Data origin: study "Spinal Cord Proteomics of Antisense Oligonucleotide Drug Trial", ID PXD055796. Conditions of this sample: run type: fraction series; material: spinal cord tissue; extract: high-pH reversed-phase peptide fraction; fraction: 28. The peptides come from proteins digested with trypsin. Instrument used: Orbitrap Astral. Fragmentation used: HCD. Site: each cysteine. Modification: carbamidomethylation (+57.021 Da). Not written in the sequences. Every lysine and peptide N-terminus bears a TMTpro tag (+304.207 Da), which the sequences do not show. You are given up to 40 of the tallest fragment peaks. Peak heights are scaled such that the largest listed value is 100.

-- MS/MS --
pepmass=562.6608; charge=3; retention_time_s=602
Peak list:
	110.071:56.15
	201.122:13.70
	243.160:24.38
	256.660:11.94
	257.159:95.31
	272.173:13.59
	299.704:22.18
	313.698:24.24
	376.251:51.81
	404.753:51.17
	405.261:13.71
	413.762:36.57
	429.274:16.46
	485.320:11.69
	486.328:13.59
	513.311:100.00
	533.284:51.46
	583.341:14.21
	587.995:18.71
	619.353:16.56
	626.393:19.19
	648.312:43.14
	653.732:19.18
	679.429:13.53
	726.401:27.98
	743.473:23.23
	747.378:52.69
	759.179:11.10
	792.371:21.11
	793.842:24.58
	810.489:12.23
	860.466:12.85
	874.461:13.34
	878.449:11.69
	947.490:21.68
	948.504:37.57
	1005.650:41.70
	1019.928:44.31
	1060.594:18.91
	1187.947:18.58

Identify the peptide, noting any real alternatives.
AHLLSLVDVMQR (confidence 99%)

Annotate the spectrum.
110.07 is immonium H | 201.12 is internal LS | 257.16 is b2²⁺ | 313.70 is b3²⁺ | 376.25 is b1 | 404.75 is b5-H2O²⁺ | 413.76 is b5²⁺ | 485.32 is a2 | 513.31 is b2 | 533.28 is y4 | 626.39 is b3 | 648.31 is y5 | 747.38 is y6 | 860.47 is y7 | 947.49 is y8 | 1060.59 is y9

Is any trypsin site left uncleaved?
Count: 0.

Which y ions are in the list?
y4, y5, y6, y7, y8 and y9.

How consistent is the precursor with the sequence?
The error is -0.8 ppm, given a calculated m/z of 562.6612.

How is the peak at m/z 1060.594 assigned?
The peak at m/z 1060.594 comes from y9, that is, the last 9 residues (LSLVDVMQR), charge 1+.